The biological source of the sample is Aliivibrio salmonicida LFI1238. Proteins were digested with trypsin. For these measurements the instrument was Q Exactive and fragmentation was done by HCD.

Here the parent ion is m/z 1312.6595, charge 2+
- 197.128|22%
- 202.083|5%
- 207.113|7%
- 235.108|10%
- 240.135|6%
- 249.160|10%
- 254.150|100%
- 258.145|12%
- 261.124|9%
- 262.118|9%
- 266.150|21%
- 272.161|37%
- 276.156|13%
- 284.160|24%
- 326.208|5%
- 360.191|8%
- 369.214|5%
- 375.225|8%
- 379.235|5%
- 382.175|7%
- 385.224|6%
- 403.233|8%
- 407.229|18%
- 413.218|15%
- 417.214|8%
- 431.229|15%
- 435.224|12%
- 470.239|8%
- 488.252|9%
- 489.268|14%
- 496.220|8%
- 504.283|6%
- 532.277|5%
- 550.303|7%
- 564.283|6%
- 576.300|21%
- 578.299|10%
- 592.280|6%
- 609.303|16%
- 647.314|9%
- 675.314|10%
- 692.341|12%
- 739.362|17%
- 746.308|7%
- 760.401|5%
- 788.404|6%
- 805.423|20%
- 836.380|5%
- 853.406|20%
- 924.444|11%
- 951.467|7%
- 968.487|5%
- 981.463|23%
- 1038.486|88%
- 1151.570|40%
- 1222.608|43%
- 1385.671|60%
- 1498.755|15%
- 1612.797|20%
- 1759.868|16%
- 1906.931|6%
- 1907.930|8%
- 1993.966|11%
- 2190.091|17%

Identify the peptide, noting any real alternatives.
ASLYPVSFFNIYALGGANYSNVEK (high)

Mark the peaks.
{"197.128": "PV internal", "202.083": "SN internal", "207.113": "SF-CO internal", "235.108": "SF internal", "254.150": "b_3-H2O", "258.145": "y_2-H2O", "261.124": "YP internal", "262.118": "FN internal", "266.150": "PVS-H2O internal", "272.161": "b_3", "276.156": "y_2", "284.160": "PVS internal", "360.191": "YPV internal", "375.225": "y_3", "382.175": "SFF internal", "407.229": "a_4", "417.214": "b_4-H2O", "431.229": "PVSF internal", "435.224": "b_4", "489.268": "y_4", "496.220": "SFFN internal", "504.283": "a_5", "532.277": "b_5", "576.300": "y_5", "578.299": "PVSFF internal", "692.341": "PVSFFN internal", "739.362": "y_6", "836.380": "y_7-NH3", "853.406": "y_7", "924.444": "y_8", "981.463": "y_9", "1038.486": "y_10", "1151.570": "y_11", "1222.608": "y_12", "1385.671": "y_13", "1498.755": "y_14", "1612.797": "y_15", "1759.868": "y_16", "1906.931": "y_17", "1907.930": "y_17 13C", "1993.966": "y_18", "2190.091": "y_20"}

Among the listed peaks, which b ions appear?
b3, b4 and b5.

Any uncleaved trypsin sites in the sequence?
Missed cleavages: none.

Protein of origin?
Outer membrane protein (VSAL_I3038, B6EHE3), residues 96 to 119.